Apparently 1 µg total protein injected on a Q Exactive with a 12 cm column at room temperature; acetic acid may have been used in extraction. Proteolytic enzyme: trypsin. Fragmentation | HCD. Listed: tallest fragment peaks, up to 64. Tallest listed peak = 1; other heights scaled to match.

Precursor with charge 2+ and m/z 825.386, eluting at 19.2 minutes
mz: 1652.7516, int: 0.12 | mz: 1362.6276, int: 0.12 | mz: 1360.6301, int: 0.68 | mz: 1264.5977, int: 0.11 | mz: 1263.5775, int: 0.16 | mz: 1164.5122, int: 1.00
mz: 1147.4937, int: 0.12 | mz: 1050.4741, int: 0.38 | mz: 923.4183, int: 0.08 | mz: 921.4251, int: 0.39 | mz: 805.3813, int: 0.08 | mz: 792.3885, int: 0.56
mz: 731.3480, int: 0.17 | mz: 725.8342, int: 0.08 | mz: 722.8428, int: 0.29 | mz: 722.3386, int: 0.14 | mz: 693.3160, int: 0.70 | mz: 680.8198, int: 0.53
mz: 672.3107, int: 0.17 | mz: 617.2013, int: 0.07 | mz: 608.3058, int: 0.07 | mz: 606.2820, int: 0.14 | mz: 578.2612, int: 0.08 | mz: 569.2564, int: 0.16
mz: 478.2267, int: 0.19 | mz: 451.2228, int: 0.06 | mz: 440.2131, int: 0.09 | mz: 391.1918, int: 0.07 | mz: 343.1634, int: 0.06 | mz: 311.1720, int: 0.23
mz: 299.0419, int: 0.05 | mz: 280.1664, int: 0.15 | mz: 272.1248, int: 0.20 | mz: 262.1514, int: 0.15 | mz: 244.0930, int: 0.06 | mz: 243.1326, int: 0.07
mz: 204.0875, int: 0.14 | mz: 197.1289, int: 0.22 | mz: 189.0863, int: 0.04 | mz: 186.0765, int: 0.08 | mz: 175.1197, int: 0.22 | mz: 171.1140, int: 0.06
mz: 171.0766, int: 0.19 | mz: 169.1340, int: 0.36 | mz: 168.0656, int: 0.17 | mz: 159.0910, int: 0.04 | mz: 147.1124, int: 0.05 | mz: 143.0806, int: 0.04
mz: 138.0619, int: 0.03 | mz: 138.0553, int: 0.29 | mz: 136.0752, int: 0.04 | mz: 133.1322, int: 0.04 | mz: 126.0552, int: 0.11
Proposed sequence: TSTPVNEEVSQSESR (0.99)
Modified residues: none; Theoretical neutral mass: 1648.7540 Da; Share of listed intensity explained: 78%; Bonds covered: 13 of 14; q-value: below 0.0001; Observed mass: 1648.757 Da; Residues the ladder does not order: T1-S2
Annotation:
y10 1164.5122
y6 693.3160
y12 1360.6301
y7 792.3885
y12++ 680.8198
y8 921.4251
y9 1050.4741
int PV-CO 169.1340
y13-NH3++ 722.8428
int PVN 311.1720
y1 175.1197
int PV 197.1289
b3-H2O 272.1248
y4 478.2267
b2-H2O 171.0766
y12-NH3++ 672.3107
y13++ 731.3480
y11 1263.5775
int PVNEE 569.2564
y2 262.1514
y13-H2O++ 722.3386
y5 606.2820
y10-NH3 1147.4937
int PVNE 440.2131
y3 391.1918
int NE 244.0930
int VNE 343.1634
b2 189.0863